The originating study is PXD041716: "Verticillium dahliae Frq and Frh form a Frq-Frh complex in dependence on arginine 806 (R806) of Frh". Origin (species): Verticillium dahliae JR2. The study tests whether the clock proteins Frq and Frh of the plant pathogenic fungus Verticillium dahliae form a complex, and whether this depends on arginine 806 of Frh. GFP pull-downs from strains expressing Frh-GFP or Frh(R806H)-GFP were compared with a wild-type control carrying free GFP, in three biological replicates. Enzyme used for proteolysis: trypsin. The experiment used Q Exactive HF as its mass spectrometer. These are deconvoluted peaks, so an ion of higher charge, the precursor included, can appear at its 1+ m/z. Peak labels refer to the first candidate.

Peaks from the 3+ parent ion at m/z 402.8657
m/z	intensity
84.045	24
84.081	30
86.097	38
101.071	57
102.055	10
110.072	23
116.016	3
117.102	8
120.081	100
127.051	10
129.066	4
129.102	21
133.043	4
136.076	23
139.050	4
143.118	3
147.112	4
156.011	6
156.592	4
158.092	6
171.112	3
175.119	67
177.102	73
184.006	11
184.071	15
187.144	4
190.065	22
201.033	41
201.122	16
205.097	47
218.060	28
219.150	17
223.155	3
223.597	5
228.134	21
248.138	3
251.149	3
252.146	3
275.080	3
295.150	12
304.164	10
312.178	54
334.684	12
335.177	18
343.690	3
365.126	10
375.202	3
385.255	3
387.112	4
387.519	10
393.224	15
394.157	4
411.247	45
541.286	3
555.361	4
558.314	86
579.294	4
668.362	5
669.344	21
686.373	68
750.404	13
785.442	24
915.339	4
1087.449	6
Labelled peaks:
m/z 84.045: immonium Q-17
m/z 101.071: immonium Q
m/z 110.072: immonium H
m/z 120.081: immonium F
m/z 133.043: immonium C(cam)
m/z 156.592: y2(2+)
m/z 158.092: y1-17
m/z 175.119: y1
m/z 177.102: internal GF-28
m/z 190.065: a2
m/z 205.097: internal GF
m/z 218.060: b2
m/z 228.134: internal VQ
m/z 275.080: b3
m/z 295.150: y2-17
m/z 304.164: internal GFV
m/z 312.178: y2
m/z 335.177: y5-17(2+)
m/z 343.690: y5(2+)
m/z 365.126: internal C[Carbamidomethyl]GF
m/z 375.202: internal FVQ
m/z 393.224: y6(2+)
m/z 411.247: y3
m/z 541.286: y4-17
m/z 558.314: y4
m/z 669.344: y5-17
m/z 686.373: y5
m/z 785.442: y6
ID: GC[Carbamidomethyl]GFVQFVHR
Confidence: confident
Other possibilities: none
Formula: C54H79N17O13S | Error: -0.9 ppm | Share of listed intensity explained: 70% | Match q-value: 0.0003 | Precursor neutral mass: 1205.575 Da | Order taken from the database: G1-C2